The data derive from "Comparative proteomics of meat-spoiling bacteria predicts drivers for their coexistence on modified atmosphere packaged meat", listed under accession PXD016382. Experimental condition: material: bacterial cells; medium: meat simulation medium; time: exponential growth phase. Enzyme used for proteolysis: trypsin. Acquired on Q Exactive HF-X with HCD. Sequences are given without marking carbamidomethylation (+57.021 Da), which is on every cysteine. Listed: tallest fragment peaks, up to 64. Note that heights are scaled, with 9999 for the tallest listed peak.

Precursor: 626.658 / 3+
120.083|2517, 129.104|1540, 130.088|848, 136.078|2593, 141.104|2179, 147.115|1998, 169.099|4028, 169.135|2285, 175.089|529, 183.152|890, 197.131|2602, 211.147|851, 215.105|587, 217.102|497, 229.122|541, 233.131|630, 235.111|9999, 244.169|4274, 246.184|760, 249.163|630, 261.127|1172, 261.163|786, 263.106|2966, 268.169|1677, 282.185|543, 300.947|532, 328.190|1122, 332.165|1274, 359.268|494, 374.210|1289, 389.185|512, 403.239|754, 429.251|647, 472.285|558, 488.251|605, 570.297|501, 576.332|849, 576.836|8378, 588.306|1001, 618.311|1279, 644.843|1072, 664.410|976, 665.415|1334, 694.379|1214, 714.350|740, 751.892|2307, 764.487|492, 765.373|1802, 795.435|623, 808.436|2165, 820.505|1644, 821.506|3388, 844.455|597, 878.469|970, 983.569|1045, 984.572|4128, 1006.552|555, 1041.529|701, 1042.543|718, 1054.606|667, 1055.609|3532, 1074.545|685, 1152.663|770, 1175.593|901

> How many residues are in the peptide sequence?
Its length is 16 residues.

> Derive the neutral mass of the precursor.
1876.952 Da, obtained as 3 × (m/z − 1.00728).

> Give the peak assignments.
147.115 [y1], 244.169 [y2], 472.285 [y4], 844.455 [y7], 1074.545 [y9], 1175.593 [y10], 588.306 [y10++], 644.843 [y11++], 694.379 [y12++], 751.892 [y13++], 808.436 [y14++], 263.106 [b2], 129.104 [y1-H2O], 130.088 [y1-NH3], 235.111 [a2], 328.190 [int LDV], 120.083 [immonium F]

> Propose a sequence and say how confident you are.
DFLDVLTTEKEDVEPK
Conf.: very high
Another precursor seems to contribute: LPYIFGTMPGR [z=2] - 211.147 [b2], 374.210 [b3], 618.311 [y6], 878.469 [y8], 1041.529 [y9]